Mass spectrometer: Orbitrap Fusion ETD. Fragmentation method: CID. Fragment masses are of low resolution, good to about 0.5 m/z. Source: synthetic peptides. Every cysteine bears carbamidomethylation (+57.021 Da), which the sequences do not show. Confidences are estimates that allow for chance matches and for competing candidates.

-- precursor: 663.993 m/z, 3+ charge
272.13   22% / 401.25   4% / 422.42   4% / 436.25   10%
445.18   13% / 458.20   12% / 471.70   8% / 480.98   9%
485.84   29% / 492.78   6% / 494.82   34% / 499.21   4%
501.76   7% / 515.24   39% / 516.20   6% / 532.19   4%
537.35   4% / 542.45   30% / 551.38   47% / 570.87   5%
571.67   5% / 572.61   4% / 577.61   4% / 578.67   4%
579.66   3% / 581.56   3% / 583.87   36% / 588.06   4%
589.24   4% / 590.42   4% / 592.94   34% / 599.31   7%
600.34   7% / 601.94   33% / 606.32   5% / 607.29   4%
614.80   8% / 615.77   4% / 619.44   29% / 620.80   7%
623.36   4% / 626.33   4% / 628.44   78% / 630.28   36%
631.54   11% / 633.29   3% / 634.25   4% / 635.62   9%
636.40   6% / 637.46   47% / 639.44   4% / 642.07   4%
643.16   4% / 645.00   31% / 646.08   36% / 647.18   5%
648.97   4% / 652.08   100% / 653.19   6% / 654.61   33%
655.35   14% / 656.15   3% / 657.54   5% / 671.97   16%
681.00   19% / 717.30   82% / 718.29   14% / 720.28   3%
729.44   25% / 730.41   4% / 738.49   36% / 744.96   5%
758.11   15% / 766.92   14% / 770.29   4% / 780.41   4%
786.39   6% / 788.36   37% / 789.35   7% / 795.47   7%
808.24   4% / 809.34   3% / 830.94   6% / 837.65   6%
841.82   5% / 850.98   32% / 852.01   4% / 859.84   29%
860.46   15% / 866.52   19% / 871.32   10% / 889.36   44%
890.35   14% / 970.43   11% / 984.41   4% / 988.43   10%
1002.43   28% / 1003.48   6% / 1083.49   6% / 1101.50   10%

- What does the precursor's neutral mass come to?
  1988.957 Da, obtained as 3 × (m/z − 1.00728).

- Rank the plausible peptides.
  1. EEATAHHLVLTASDGGEPR 99%

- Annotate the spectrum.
  y2 = 272.13, y3 = 401.25, y9-H2O^2 or b8-H2O^2 = 436.25, y9^2 or b8^2 = 445.18, y4 = 458.20, b9-H2O^2 = 485.84, b9^2 = 494.82, y10^2 = 501.76, y5 = 515.24, y5 iso1 = 516.20, b10-H2O^2 or y11-H2O^2 = 542.45, y11^2 or b10^2 = 551.38, b11-H2O^2 = 592.94, b11^2 = 601.94, b12-H2O^2 = 628.44, y6 = 630.28, b12^2 = 637.46, b13-H2O^2 = 671.97, b13^2 = 681.00, y7 = 717.30, y7 iso1 = 718.29, b14-H2O^2 = 729.44, b14^2 = 738.49, y14^2 = 744.96, b15^2 = 766.92, y8-H2O = 770.29, y15^2 = 780.41, y8 = 788.36, y8 iso1 = 789.35, b16^2 = 795.47, y16^2 = 830.94, b17-H2O^2 = 850.98, b17^2 = 859.84, y17^2 = 866.52, y9-H2O or b8-H2O = 871.32, y9 or b8 = 889.36, b9-H2O = 970.43, b9 = 988.43, y10 = 1002.43, y10 iso1 = 1003.48, y11 or b10 = 1101.50

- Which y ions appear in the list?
  y2, y3, y4, y5, y6, y7, y8, y10, y14, y15, y16 and y17.